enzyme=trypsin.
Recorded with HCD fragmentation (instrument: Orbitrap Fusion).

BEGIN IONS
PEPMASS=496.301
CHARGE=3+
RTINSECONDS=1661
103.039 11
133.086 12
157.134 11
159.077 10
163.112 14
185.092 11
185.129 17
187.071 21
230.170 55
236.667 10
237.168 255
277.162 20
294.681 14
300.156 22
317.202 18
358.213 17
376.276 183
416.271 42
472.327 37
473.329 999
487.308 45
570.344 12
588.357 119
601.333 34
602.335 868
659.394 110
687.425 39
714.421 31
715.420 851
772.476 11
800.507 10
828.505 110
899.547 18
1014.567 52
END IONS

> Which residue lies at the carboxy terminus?
Lysine (K)

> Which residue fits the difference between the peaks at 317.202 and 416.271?
The gap amounts to 99.069; the matching residue is valine (V) at residue mass 99.068.

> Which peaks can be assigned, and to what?
376.276 y1 | 473.329 y2 | 237.168 y2++ | 588.357 y3 | 294.681 y3++ | 659.394 y4 | 772.476 y5 | 317.202 b1 | 416.271 b2 | 487.308 b3 | 602.335 b4 | 715.420 b5 | 828.505 b6 | 899.547 b7 | 1014.567 b8 | 570.344 y3-H2O | 687.425 a5 | 800.507 a6 | 157.134 int LA-CO | 159.077 int AD-CO | 185.129 int LA | 187.071 int AD | 300.156 int ADL | 230.170 cleaved tag

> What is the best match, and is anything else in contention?
[TMT6plex]-SVADLLADPK[TMT6plex]
Chance of being right: 99%

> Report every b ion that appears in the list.
b1, b2, b3, b4, b5, b6, b7 and b8.

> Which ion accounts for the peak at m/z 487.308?
m/z 487.308: b3, the first 3 residues (SVA), charge 1+.

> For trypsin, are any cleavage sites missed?
No missed cleavages.